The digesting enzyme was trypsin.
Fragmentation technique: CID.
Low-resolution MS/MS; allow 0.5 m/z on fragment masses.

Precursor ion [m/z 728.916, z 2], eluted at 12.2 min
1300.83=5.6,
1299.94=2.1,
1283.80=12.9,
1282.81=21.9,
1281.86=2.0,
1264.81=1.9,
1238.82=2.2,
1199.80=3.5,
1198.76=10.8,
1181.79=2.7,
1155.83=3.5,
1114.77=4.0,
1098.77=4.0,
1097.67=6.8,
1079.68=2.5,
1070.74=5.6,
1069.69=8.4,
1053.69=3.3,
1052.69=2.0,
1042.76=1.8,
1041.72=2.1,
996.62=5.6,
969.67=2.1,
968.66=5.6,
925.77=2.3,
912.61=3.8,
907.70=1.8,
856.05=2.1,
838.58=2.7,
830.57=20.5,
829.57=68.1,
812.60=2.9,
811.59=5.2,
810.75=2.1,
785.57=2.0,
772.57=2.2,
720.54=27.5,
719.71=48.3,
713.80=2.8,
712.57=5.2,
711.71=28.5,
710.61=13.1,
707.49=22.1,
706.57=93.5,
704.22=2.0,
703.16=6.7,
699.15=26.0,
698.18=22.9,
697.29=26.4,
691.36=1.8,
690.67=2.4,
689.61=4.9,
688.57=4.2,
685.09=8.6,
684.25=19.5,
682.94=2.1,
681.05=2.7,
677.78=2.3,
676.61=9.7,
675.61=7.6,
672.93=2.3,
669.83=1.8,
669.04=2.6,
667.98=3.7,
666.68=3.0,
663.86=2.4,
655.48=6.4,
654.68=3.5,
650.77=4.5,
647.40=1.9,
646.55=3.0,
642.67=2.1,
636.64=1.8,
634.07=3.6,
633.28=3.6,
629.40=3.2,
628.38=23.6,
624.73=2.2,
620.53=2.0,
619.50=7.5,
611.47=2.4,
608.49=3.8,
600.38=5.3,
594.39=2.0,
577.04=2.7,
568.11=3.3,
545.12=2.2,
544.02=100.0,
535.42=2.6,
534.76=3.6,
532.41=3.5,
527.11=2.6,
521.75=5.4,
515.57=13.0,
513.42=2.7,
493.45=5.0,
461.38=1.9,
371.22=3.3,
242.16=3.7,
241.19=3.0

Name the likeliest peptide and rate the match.
IQETRPLSATK[+57.0215]R [good, 90%]

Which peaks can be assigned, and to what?
b2 = 242.16, b3 = 371.22, y3 = 461.38, y4 = 532.41, y9(2+) = 544.02, a5 = 600.38, b5-17 = 611.47, y5 = 619.50, y5 isotope = 620.53, b5 = 628.38, b5 isotope = 629.40, precursor-18(2+) = 719.71, y7-18 = 811.59, y7 = 829.57, y7 isotope = 830.57, b7 = 838.58, b9 = 996.62, y9-17 or a10 = 1069.69, b10-18 = 1079.68, b10 = 1097.67, b10 isotope = 1098.77, y10-17 = 1198.76, y10-17 isotope = 1199.80, b11-18 = 1264.81, b11 = 1282.81, b11 isotope = 1283.80

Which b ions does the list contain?
b2, b3, b5, b7, b9, b10 and b11.

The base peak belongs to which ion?
The peak at m/z 544.02 comes from y9(2+), that is, the last 9 residues (TRPLSATKR), charge 2+.